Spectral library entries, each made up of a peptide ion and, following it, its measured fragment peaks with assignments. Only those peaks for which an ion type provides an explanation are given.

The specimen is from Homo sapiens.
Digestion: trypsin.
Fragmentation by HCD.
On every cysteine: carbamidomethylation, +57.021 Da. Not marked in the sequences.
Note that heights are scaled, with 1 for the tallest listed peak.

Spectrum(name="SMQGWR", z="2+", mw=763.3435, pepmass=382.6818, peak_list={
    158.094: (0.045, "y1-17"),
    159.093: (0.058, "imm(W)"),
    175.120: (0.187, "y1"),
    191.086: (0.518, "a2"),
    216.115: (0.013, "internal GW-28"),
    219.082: (0.104, "b2"),
    244.110: (0.027, "internal GW"),
    260.109: (0.019, "internal MQ"),
    273.645: (0.019, "y4^2"),
    329.130: (0.012, "b3-18"),
    330.652: (0.015, "y5-17^2"),
    339.166: (0.024, "y5^2"),
    344.175: (0.041, "y2-17"),
    361.202: (0.041, "y2"),
    372.167: (0.014, "internal QGW"),
    401.198: (0.020, "y3-17"),
    418.223: (0.466, "y3"),
    528.273: (0.119, "y4-18"),
    529.258: (0.308, "y4-17"),
    546.283: (1.000, "y4"),
    677.324: (0.058, "y5")
})
P(correct): 0.99